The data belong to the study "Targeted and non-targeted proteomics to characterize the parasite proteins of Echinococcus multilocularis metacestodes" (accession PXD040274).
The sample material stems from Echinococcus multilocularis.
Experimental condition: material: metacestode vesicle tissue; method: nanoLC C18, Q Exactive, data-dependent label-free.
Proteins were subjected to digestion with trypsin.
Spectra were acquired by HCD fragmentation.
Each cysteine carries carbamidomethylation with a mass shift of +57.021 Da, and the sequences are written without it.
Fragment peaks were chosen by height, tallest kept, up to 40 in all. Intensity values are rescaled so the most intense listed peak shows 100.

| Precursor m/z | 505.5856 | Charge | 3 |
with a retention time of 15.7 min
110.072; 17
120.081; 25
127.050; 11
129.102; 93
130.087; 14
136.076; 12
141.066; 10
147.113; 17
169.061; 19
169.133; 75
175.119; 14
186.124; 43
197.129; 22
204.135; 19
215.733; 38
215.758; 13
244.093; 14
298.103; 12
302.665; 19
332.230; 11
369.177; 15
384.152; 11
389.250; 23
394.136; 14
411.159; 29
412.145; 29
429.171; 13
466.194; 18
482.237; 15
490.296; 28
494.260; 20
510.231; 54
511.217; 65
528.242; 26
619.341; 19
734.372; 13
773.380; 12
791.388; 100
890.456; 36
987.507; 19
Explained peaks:
147.113,y1
204.135,y2
332.230,y3
389.250,y4
490.296,y5
619.341,y6
734.372,y7
791.388,y8
890.456,y9
987.507,y10
494.260,y10 2+
429.171,b4
528.242,b5
129.102,y1-H2O
130.087,y1-NH3
186.124,y2-H2O
773.380,y8-H2O
169.061,b2-NH3
298.103,b3-NH3
411.159,b4-H2O
412.145,b4-NH3
510.231,b5-H2O
511.217,b5-NH3
169.133,internal VP-CO
197.129,internal VP
244.093,internal EN
369.177,internal PVGD
Best candidate: QGENVPVGDETGKGK
How sure: near certain
Elemental formula: C62H103N19O25
Bonds covered: 11 of 14
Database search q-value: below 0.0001
Taxon: Echinococcus multilocularis
Observed mass: 1513.735 Da
Residues the ladder does not order: Q1-N4